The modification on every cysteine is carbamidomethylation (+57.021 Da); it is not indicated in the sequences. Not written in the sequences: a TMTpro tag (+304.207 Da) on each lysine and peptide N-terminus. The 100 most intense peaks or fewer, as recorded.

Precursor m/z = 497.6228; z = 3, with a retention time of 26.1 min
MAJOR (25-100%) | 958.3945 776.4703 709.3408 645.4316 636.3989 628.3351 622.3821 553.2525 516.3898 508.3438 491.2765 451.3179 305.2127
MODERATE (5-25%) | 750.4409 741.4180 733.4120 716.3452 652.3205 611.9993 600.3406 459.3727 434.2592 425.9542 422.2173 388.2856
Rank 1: EGHLQNGK [99%]
Modifications: only the fixed ones; Formula: C52[13C]14H109N15[15N]4O19; Calculated monoisotopic mass: 1489.8498 Da; Protein: Filamin A-interacting protein 1-like (FILIP1L, Q4L180); Species: Homo sapiens; Residues the ladder does not order: none
Fragment annotation: 451.32 y1, 508.34 y2, 622.38 y3, 750.44 y4, 434.26 b1, 491.28 b2, 628.34 b3, 741.42 b4, 733.41 y4-NH3, 600.34 a3, 305.21 intact tag

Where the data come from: Sample from Homo sapiens. Sample details: run type: fraction series; extract: whole proteome (no phospho-enrichment); tmt channels: vehicle (DMSO) or ALK inhibitor (AL1), monoculture or coculture with fibroblasts, 4 replicates each; fraction: 12. The digest was prepared with trypsin. Instrument of acquisition: Q Exactive.